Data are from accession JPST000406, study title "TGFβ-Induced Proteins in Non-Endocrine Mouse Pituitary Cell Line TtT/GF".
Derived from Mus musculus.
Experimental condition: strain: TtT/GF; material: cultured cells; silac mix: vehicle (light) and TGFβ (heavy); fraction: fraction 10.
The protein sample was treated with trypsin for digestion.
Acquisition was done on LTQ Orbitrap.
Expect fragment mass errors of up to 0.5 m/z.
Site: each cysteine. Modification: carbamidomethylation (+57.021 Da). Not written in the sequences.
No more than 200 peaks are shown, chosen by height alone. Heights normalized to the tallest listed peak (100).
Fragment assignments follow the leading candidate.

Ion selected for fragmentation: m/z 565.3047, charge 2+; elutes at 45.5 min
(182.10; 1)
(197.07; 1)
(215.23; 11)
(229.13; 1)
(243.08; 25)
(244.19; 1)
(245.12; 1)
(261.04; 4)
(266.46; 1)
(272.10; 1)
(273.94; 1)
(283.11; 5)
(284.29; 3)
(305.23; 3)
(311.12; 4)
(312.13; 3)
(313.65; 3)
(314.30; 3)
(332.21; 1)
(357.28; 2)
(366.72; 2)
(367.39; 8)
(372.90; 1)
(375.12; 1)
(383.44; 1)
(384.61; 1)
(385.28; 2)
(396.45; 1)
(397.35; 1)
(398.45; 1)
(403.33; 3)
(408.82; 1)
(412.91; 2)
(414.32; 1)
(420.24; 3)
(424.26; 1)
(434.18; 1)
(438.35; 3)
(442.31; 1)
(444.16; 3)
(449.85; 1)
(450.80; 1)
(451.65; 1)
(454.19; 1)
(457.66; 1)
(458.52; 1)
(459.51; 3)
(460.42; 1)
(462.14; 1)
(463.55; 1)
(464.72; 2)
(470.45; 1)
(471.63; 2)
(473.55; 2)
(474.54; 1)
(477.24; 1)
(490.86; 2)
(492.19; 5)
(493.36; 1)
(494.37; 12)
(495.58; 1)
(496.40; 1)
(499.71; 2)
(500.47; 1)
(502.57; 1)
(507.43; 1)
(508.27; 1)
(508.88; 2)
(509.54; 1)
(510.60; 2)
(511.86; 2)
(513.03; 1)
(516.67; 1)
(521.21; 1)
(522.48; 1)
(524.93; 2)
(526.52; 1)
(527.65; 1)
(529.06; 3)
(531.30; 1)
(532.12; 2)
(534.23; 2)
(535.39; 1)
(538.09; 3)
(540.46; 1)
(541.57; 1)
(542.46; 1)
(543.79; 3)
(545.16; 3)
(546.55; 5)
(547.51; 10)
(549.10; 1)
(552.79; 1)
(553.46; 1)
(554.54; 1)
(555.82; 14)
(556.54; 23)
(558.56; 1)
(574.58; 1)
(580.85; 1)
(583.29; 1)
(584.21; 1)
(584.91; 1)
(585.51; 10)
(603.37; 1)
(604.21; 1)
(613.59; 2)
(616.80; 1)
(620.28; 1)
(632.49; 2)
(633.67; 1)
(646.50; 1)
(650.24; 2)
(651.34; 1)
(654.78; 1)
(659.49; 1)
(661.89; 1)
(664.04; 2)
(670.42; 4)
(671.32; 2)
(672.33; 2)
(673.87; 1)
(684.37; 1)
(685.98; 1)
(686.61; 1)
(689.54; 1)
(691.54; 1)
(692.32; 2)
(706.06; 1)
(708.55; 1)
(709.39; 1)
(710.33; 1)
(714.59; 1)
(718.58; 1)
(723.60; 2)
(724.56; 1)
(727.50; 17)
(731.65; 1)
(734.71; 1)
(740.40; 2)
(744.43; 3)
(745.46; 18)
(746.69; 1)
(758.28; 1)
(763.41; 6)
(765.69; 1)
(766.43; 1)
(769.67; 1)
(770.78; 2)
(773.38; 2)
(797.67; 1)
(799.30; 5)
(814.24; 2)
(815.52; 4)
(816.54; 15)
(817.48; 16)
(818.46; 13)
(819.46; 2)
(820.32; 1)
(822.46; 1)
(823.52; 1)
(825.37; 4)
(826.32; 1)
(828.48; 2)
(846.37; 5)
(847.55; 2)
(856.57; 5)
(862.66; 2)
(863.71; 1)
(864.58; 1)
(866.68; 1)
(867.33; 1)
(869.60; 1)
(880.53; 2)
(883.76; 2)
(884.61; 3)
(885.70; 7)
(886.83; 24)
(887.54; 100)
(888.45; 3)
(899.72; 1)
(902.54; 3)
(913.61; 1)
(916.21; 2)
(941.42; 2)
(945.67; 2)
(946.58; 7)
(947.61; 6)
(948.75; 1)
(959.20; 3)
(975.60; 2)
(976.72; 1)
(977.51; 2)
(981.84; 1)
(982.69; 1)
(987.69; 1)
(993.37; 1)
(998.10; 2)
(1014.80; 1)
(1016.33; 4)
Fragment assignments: y4 = 438.35, y5 +F = 585.51, y6 +C = 745.46, y7 +A = 816.54, y8 +A = 887.54, b2 +IE = 243.08, b3 +A = 314.30, b4 +A = 385.28, b6 +CF = 692.32, b7 +A = 763.41, b9 +TI = 977.51, y6-H2O = 727.50, b8-H2O = 846.37, a2 = 215.23, precursor-H2O 2+ = 556.54, b8-H2O isotope = 847.55, y8 isotope = 888.45
Top candidate: IEAACFATIK(+6)
Confidence: confident
Modified residues: a heavy SILAC label on K10; Chemical formula: C44[13C]6H82N12O15S; Error: +0.3 ppm; Intensity explained: 39%; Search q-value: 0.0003; Protein: Isocitrate dehydrogenase [NAD] subunit alpha, mitochondrial (Idh3a, Q9D6R2); Residues: 327-336; Organism: Mus musculus; Stretches of unproven order: I1-E2, T8-I9